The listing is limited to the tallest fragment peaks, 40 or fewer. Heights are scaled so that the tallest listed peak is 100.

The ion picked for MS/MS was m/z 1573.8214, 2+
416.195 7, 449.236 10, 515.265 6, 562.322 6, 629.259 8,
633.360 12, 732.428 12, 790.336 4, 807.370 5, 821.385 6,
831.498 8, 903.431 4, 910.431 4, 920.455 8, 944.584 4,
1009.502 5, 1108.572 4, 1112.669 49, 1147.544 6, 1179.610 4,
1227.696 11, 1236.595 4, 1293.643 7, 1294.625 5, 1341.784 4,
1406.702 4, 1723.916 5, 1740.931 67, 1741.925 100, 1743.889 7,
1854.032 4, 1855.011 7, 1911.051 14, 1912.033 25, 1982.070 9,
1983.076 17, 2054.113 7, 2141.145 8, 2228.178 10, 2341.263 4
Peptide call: VAMNVYELSSAAGLPC(+71.04)EIDPALVVALSSQK
Match confidence: 0.70
Not ruled out: something unlisted (prob. 0.30)
Neutral mass: 3145.628 Da
Identified fragments: [(449.236, "y4"), (562.322, "y5"), (633.360, "y6"), (732.428, "y7"), (831.498, "y8"), (944.584, "y9"), (1112.669, "y11"), (1227.696, "y12"), (1740.931, "y16"), (1854.032, "y17"), (1911.051, "y18"), (1982.070, "y19"), (416.195, "b4"), (515.265, "b5"), (807.370, "b7"), (920.455, "b8"), (1236.595, "b12"), (1406.702, "b14"), (1723.916, "y16-NH3"), (790.336, "b7-NH3"), (903.431, "b8-NH3"), (1147.544, "b11-H2O"), (629.259, "internal-PC(+71.04)EID"), (1741.925, "y16 iso1"), (1983.076, "y19 iso1")]

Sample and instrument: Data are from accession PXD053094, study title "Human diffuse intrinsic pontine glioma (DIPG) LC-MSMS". This one is from Homo sapiens. The sample: material: anti-Flag immunoprecipitate from whole-cell lysate; extract: Flag affinity pull-down, SDS-PAGE gel bands. Proteolytic enzyme: trypsin. Acquisition details: instrument Q Exactive HF, fragmentation HCD.